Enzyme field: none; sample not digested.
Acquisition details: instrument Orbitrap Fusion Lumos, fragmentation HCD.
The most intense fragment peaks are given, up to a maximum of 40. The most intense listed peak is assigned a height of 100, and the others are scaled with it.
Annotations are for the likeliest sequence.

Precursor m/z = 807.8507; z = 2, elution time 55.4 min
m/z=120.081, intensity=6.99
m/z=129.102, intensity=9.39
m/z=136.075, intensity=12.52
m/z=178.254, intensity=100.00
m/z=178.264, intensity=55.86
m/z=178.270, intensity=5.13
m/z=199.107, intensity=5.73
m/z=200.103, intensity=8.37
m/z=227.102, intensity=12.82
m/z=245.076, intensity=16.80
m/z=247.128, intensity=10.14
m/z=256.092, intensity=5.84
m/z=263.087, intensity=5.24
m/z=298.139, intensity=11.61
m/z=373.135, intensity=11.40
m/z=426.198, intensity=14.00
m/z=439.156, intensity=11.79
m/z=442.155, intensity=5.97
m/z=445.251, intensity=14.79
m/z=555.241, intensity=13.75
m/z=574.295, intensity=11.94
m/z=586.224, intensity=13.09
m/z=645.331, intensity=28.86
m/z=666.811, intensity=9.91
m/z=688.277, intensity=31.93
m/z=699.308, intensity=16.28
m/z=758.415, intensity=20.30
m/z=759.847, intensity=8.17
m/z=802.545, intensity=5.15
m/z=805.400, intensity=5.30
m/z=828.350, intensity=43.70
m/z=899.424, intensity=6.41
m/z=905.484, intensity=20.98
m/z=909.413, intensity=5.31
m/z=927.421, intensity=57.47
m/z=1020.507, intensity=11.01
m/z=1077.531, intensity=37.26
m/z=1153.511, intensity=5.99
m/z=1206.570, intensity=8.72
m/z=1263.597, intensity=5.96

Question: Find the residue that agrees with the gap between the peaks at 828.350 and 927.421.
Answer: Gap of 99.071 observed, consistent with residue mass 99.068 for valine (V).

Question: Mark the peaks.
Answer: [(263.087, "y2 +ED"), (688.277, "y6"), (439.156, "b4"), (586.224, "b5 +F"), (699.308, "b6 +L"), (828.350, "b7 +E"), (927.421, "b8 +V"), (1153.511, "b10 +PE"), (245.076, "y2-H2O"), (373.135, "y3-H2O"), (909.413, "b8-H2O"), (899.424, "a8"), (298.139, "int PEA"), (426.198, "int PEAQ"), (555.241, "int PEAQE"), (120.081, "imm F")]

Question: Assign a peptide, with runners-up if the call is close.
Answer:
1. GDHEFLEVPEAQED (confident, 99%)

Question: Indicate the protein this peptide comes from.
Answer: Alpha-1B-glycoprotein (A1BG, P04217), residues 154 to 167.

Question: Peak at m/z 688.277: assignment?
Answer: The peak at m/z 688.277 comes from y6, that is, the last 6 residues (PEAQED), charge 1+.